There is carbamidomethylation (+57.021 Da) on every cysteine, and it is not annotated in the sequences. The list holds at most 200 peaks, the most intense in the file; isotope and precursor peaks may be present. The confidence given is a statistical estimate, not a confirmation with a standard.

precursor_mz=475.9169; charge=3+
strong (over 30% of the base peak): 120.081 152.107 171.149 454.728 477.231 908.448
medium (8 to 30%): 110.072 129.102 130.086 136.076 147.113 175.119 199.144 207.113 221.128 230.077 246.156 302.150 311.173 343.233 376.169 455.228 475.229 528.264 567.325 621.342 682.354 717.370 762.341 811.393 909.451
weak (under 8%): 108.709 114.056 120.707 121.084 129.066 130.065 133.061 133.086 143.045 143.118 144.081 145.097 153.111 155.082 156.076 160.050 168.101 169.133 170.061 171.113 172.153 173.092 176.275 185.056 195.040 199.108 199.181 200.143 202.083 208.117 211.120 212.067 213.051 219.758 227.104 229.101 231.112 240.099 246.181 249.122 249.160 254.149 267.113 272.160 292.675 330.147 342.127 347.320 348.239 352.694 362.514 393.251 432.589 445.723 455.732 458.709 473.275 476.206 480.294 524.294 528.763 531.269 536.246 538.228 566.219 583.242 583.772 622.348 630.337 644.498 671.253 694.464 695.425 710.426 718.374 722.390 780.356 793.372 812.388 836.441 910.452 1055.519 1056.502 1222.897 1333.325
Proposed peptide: VVATFPEDSHK(cr)K
Estimated confidence: very high, 99%
Explained intensity: 54%; Taxon: Escherichia coli; Observed mass: 1424.729 Da; Residues the ladder does not order: A3-T4
Matched peaks: 110.072 [imm(H)], 120.081 [imm(F)], 121.084 [imm(F) iso1], 129.102 [y1-H2O], 130.086 [y1-NH3], 143.118 [internal-VA-CO], 145.097 [internal-AT-CO], 147.113 [y1], 155.082 [internal-AT-H2O], 171.113 [internal-VA], 171.149 [a2], 172.153 [a2 iso1], 173.092 [internal-AT], 199.108 [internal-PE-CO], 199.144 [b2], 221.128 [internal-TF-CO], 227.104 [internal-PE], 231.112 [internal-TF-H2O], 249.122 [internal-TF], 254.149 [internal-VAT-H2O], 272.160 [internal-VAT], 342.127 [internal-PED], 343.233 [y2], 445.723 [y7-H2O^2], 454.728 [y7^2], 455.228 [y7^2 iso1], 455.732 [y7^2 iso2], 480.294 [y3], 528.264 [y8^2], 528.763 [y8^2 iso1], 536.246 [internal-DSHK(cr)], 566.219 [internal-PEDSH], 567.325 [y4], 682.354 [y5], 762.341 [internal-PEDSHK(cr)], 811.393 [y6], 908.448 [y7], 909.451 [y7 iso1], 910.452 [y7 iso2], 1055.519 [y8]

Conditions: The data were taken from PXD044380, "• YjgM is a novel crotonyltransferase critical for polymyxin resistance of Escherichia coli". The biological source of the sample is Escherichia coli. Recorded for this sample: material: whole-cell protein; genotype: wild type; extract: crotonyl-lysine peptide enrichment. The proteins had been digested by trypsin. Fragmentation: HCD; instrument: Q Exactive.